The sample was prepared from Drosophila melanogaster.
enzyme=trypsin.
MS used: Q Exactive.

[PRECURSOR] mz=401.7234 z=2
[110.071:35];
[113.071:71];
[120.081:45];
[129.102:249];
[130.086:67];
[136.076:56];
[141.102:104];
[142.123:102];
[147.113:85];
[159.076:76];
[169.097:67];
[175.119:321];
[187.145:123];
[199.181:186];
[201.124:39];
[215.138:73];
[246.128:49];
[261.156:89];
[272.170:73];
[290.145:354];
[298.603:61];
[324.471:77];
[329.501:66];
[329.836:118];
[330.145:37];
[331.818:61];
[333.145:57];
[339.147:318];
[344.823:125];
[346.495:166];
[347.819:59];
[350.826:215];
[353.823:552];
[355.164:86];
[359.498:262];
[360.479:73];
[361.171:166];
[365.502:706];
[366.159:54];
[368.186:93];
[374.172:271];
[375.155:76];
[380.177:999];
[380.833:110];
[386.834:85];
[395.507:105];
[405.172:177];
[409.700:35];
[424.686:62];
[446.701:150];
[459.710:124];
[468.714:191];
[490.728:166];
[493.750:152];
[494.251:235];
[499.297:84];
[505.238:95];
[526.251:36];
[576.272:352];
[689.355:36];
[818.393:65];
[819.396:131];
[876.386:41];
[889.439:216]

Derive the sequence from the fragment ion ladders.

The precursor, m/z 401.7234 with charge state 2+, has neutral mass 801.432 Da.

y series (read from the C-terminus; start 19.018, water plus a proton):
y1 175.119: +156.101 = R
y2 290.145: +115.026 = D
y(n) 505.238: +215.093 = a gap, perhaps N + T, or Q + S
y(n) 576.272: +71.034 = A
y(n) 689.355: +113.083 = L/I
From the final y ion to the whole peptide (MH+): 113.08 = L/I

The steps fix LLA<215.093>DR, where a mass stands for residues that they leave open. Leu and Ile weigh the same, so both are written L.

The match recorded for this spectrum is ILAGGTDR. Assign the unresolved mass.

215.093 Da is GGT, whose residues add up to 215.091.
Total: 801.434 Da calculated, 801.432 Da from the precursor.

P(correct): 0.99
Peak labels: 175.12 y1 | 290.15 y2 | 505.24 y5 | 576.27 y6 | 689.36 y7 | 199.18 a2